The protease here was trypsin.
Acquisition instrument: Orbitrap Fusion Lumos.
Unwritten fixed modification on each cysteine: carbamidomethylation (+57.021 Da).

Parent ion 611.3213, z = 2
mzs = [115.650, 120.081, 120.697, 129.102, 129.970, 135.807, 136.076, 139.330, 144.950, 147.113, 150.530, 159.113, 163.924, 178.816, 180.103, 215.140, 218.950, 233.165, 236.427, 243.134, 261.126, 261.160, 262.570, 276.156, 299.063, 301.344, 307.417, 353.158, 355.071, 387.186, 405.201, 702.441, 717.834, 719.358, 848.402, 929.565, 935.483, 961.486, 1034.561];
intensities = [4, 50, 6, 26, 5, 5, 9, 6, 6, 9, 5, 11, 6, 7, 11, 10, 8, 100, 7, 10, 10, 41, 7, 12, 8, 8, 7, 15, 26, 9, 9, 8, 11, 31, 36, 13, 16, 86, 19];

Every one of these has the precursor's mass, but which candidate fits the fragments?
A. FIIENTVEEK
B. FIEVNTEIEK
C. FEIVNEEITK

Answer: A (FIIENTVEEK).

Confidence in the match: 0.99
Explained peaks:
* 147.113 = y1
* 276.156 = y2
* 405.201 = y3
* 719.358 = y6
* 848.402 = y7
* 961.486 = y8
* 261.160 = b2
* 129.102 = y1-H2O
* 387.186 = y3-H2O
* 233.165 = a2
* 215.140 = int. IE-CO
* 243.134 = int. IE
* 120.081 = imm. F